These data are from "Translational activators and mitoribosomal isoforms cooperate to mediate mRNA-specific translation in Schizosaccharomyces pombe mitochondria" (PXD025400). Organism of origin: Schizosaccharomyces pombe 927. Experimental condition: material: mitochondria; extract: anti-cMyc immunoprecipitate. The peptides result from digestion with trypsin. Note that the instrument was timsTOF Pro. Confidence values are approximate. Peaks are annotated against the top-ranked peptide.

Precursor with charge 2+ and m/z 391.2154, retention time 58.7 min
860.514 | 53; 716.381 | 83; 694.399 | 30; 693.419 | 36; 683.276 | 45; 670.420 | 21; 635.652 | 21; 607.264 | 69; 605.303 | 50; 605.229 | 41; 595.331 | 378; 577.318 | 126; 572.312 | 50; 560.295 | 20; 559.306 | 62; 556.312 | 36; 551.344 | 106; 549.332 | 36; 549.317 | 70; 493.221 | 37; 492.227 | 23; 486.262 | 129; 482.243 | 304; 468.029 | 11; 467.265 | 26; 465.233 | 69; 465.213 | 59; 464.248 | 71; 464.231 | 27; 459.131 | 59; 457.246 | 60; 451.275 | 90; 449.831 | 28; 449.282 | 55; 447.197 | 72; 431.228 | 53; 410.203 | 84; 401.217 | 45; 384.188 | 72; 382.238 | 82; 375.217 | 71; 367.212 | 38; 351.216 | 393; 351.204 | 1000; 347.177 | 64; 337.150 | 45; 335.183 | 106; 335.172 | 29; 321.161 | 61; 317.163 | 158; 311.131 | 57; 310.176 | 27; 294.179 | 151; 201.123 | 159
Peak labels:
y2 294.179
y3 351.204
y4 482.243
y5 595.331
y6 694.399
b4 431.228
y4-H2O 464.231
y4-NH3 465.213
internal-MGK 317.163
Call: SVLMGKF [99%]
Mods: none
Molecular formula: C36H60N8O9S
Share of listed intensity explained: 42%
Backbone bonds with an ion: 5 of 6
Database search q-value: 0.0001
Order not fixed by the main ion series: K6-F7